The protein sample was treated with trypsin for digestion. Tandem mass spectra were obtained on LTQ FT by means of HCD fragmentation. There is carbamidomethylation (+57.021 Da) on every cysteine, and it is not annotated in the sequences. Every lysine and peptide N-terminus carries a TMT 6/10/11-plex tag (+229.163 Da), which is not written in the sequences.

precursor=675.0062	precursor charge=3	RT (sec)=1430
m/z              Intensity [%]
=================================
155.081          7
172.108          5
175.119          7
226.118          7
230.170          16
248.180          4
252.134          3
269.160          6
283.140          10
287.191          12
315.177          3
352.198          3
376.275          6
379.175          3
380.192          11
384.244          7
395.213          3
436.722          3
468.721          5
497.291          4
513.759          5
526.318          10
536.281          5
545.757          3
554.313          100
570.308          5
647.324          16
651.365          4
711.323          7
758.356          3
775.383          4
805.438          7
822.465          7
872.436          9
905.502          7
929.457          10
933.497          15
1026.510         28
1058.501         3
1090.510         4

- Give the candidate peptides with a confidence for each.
  GPP[Oxidation]GPPGQPGPQGFQGM[Oxidation]R [0.90]

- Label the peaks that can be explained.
  155.081 [internal GP], 175.119 [y1], 226.118 [internal QP], 230.170 [intact tag], 252.134 [internal GPP], 283.140 [internal PGQ], 287.191 [b1], 315.177 [y3-CH4SO], 379.175 [y3], 380.192 [internal PPGQ], 384.244 [b2], 436.722 [y8-CH4SO++], 468.721 [y8++], 497.291 [b3], 513.759 [y10-CH4SO++], 526.318 [a4], 545.757 [y10++], 554.313 [b4], 647.324 [y6-CH4SO], 651.365 [b5], 711.323 [y6], 775.383 [y7-CH4SO], 805.438 [b7], 872.436 [y8-CH4SO], 905.502 [a8], 929.457 [y9-CH4SO], 933.497 [b8], 1026.510 [y10-CH4SO], 1090.510 [y10]

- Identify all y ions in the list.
  y1, y3, y6, y8 and y10.

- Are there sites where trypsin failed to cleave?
  There are none.

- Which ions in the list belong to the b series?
  b1, b2, b3, b4, b5, b7 and b8.